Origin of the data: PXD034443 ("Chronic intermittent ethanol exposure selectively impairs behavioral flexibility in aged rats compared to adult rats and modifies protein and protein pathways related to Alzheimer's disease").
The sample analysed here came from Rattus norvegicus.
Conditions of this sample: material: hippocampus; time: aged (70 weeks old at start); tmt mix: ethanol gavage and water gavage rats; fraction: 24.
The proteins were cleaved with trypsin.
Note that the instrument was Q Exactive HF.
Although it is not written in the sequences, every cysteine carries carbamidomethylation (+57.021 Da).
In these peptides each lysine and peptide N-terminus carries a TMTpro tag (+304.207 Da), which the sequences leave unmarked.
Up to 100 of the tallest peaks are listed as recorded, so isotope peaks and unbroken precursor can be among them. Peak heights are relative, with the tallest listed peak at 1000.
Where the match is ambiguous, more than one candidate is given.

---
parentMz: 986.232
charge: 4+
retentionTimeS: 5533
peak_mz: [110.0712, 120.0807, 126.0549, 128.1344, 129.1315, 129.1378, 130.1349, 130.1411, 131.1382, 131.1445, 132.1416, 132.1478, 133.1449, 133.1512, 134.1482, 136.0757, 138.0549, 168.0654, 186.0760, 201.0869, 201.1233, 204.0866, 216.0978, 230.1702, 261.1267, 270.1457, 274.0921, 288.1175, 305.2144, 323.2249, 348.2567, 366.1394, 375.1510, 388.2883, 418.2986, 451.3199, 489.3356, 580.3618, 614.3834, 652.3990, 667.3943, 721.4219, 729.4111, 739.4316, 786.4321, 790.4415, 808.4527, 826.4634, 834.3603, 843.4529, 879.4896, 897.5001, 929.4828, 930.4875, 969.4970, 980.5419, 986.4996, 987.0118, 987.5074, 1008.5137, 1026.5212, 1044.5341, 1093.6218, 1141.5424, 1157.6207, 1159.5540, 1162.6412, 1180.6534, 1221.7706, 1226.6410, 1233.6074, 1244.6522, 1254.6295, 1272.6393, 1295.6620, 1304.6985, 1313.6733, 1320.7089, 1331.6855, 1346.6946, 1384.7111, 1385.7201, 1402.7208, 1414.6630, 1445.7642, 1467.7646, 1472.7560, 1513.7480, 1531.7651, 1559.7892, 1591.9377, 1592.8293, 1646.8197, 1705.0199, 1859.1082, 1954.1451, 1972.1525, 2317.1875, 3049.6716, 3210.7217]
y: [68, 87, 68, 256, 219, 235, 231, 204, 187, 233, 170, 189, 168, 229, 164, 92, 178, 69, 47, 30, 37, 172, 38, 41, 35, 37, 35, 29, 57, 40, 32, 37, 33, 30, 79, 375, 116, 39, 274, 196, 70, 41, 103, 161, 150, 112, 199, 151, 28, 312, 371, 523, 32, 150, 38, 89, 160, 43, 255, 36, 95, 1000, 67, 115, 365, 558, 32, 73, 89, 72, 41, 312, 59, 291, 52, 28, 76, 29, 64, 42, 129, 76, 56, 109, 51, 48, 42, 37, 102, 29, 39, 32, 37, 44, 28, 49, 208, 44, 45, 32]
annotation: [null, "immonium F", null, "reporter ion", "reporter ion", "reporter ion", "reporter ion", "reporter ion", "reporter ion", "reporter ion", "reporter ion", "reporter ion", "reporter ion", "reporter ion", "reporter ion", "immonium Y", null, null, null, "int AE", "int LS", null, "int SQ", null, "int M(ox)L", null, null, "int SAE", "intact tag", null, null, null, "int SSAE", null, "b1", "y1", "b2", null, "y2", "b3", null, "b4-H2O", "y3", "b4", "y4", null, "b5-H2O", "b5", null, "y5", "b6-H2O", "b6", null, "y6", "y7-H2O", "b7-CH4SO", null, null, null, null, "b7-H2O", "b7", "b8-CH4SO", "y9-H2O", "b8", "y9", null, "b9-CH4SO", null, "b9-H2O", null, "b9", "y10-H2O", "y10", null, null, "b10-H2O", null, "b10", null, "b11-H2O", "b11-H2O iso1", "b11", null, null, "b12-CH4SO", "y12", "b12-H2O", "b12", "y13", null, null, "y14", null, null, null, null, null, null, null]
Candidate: LAYSSAM(ox)LSSAESSLDFSQSSSLLN(deam)GGSGGDYK (firm)
Modifications: oxidation on M7 and deamidation on N25
Calculated monoisotopic mass: 3940.9021 Da
Bonds covered: 23 of 32
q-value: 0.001